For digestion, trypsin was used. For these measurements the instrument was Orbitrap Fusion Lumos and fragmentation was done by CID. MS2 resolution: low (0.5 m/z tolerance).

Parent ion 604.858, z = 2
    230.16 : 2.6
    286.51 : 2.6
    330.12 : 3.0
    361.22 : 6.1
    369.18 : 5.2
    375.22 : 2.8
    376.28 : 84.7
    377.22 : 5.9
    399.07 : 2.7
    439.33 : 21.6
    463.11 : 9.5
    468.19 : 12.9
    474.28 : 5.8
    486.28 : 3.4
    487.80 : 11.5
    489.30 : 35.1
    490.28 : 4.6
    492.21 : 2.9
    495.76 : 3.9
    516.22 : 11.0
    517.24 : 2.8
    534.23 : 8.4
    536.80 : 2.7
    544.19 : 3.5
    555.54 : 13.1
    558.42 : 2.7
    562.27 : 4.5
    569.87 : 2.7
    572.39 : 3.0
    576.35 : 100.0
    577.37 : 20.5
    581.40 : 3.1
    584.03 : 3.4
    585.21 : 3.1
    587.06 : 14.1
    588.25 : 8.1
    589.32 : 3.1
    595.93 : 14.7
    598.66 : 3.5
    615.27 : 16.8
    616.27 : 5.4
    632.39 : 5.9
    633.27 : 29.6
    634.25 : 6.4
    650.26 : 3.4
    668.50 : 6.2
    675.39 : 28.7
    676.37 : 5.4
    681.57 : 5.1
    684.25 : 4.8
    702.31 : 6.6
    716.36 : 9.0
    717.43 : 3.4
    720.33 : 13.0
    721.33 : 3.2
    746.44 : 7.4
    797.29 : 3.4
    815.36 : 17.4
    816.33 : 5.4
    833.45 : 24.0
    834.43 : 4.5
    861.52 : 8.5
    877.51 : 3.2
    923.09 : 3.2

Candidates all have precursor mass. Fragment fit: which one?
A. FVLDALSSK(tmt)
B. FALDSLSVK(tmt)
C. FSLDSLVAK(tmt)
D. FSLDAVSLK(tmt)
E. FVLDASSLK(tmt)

(D)
Series b and y, matched ions: 4 for A, 8 for B, 7 for C, 12 for D and 6 for E.

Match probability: 0.99
Fragment ions:
376.28  y1+ +K(tmt)
489.30  y2+ +L
576.35  y3+ +S
675.39  y4+ +V
746.44  y5+ +A
861.52  y6+ +D
487.80  y7++ +L
463.11  b4+
534.23  b5+ +A
633.27  b6+ +V
720.33  b7+ +S
833.45  b8+ +L
558.42  y3-H2O+
330.12  b3-H2O+
516.22  b5-H2O+
615.27  b6-H2O+
702.31  b7-H2O+
815.36  b8-H2O+
595.93  prec-H2O++
377.22  y1+ iso1
490.28  y2+ iso1
517.24  b5-H2O+ iso1
577.37  y3+ iso1
616.27  b6-H2O+ iso1
634.25  b6+ iso1
676.37  y4+ iso1
721.33  b7+ iso1
816.33  b8-H2O+ iso1
834.43  b8+ iso1